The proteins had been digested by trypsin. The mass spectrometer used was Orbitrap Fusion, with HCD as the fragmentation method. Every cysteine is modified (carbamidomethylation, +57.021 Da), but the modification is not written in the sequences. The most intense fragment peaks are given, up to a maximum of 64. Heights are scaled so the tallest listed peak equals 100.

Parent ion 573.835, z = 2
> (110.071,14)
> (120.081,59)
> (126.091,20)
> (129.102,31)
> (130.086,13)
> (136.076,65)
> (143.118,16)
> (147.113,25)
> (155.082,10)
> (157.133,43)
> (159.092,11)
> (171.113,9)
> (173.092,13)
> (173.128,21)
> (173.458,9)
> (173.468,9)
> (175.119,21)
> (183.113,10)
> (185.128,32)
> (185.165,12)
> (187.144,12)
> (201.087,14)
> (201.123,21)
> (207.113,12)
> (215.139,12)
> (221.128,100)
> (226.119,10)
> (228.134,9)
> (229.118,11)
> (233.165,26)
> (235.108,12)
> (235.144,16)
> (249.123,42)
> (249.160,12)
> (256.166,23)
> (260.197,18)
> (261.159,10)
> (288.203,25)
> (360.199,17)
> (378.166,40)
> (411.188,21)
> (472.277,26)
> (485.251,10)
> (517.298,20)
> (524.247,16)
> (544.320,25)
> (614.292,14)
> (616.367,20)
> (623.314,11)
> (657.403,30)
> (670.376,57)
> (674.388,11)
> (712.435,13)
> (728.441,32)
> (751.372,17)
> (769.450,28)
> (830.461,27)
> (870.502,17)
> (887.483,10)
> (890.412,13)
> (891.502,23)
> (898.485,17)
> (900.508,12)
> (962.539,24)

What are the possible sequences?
{"ALAYALAIGGAR": 0.99}

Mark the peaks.
136.076,Imm-Y
157.133,a2
175.119,y1
185.128,b2
228.134,int IGG
256.166,b3
360.199,y4
544.320,y6
657.403,y7
674.388,b7
728.441,y8
891.502,y9
962.539,y10

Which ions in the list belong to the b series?
b2, b3 and b7.

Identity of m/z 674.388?
What appears at m/z 674.388 is b7, namely the first 7 residues (ALAYALA), charge 1+.

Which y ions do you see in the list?
y1, y4, y6, y7, y8, y9 and y10.